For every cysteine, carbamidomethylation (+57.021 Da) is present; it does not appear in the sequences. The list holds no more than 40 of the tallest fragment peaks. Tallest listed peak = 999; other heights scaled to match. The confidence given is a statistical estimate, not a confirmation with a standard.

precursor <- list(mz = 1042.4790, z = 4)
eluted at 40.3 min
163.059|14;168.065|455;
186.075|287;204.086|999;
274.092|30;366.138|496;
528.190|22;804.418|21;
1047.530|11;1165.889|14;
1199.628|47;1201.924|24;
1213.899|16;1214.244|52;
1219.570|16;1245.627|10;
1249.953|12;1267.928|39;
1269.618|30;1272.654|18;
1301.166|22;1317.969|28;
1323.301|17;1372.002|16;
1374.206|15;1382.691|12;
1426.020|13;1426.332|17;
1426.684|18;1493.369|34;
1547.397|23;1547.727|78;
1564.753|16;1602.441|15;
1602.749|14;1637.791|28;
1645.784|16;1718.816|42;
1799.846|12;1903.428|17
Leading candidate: none found
Observed mass: 4165.887 Da

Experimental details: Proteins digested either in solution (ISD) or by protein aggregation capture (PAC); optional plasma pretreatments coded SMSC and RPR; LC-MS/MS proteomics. The digesting enzyme was trypsin. Fragment ions were generated by HCD.